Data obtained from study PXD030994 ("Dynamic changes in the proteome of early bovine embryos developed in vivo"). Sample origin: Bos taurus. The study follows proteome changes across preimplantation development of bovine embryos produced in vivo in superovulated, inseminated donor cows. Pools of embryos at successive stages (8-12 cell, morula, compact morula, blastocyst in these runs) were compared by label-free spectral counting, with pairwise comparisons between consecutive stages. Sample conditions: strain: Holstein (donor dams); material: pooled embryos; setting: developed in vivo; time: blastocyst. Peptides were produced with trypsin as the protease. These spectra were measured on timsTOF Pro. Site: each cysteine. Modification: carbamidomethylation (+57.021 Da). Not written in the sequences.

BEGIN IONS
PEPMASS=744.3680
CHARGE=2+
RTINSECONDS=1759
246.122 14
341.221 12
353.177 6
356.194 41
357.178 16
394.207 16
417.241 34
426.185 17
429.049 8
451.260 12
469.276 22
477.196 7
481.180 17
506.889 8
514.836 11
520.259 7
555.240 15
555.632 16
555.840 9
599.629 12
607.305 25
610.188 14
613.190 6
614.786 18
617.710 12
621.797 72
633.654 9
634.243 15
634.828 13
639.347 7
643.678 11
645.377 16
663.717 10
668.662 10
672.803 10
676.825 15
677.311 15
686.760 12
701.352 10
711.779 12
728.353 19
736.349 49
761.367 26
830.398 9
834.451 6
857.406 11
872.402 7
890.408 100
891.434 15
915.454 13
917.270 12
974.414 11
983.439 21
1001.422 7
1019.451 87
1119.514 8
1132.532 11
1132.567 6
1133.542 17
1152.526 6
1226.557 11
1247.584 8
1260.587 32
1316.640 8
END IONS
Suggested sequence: VQQLEEENTELR [very high, 99%]
Modified residues: none
Molecular formula: C61H102N18O25
Intensity explained: 36%
Backbone bonds with an ion: 6 of 11
Neutral mass: 1486.721 Da
Matched peaks:
417.241: y(3)
451.260: b(4)-18
469.276: b(4)
621.797: y(10)-18^2+
761.367: y(6)
872.402: y(7)-18
890.408: y(7)
1019.451: y(8)
1132.532: y(9)
1260.587: y(10)